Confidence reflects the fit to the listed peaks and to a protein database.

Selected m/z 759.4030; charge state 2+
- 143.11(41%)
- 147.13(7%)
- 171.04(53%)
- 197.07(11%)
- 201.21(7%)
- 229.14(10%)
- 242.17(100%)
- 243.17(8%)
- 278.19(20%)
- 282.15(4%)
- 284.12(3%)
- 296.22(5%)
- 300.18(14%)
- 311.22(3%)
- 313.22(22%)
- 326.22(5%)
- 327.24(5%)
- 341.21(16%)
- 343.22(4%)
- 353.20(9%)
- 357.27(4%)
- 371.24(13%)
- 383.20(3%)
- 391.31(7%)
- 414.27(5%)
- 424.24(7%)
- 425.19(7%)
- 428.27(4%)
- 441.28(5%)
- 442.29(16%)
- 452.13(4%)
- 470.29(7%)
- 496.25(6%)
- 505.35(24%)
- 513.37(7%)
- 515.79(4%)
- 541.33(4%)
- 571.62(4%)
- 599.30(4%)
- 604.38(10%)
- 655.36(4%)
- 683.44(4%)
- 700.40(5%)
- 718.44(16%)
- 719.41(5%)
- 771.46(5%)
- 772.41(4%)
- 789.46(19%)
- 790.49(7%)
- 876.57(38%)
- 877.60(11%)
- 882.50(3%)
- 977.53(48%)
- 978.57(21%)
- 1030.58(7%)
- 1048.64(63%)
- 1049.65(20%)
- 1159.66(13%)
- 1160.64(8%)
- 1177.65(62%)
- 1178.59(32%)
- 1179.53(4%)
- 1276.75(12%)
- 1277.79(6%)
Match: GLAVEATSANVNIMK
Est. probability: 99%
Matched intensity: 80%
Backbone bonds with an ion: 13 of 14
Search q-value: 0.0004
Taxon: Ruminiclostridium cellulolyticum
Measured neutral mass: 1516.791 Da
Order not fixed by the main ion series: G1-L2
Fragment annotation: 143.11 a2, 147.13 y1, 171.04 b2, 242.17 b3, 278.19 y2, 313.22 a4, 341.21 b4, 391.31 y3, 442.29 a5, 452.13 b5-18, 470.29 b5, 505.35 y4, 513.37 a6, 541.33 b6, 604.38 y5, 700.40 y6-18, 718.44 y6, 719.41 y6 isotope, 771.46 y7-18, 789.46 y7, 790.49 y7 isotope, 876.57 y8, 877.60 y8 isotope, 977.53 y9, 978.57 y9 isotope, 1030.58 y10-18, 1048.64 y10, 1049.65 y10 isotope, 1159.66 y11-18, 1177.65 y11, 1178.59 y11 isotope, 1276.75 y12, 1277.79 y12 isotope

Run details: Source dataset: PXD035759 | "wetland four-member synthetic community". Sample conditions: organism: Ruminiclostridium cellulolyticum + Desulfovibrio vulgaris + Methanospirillum hungatei + Methanosaeta concilii; strain: H10 + Hildenborough + JF-1 + GP6; material: cells (quad-culture cell pellet); medium: modified VM medium with 10 g/L cellulose. The protein sample was treated with trypsin for digestion. These are HCD spectra acquired on LTQ Orbitrap Elite. The fragment scans are low resolution (about ±0.5 m/z).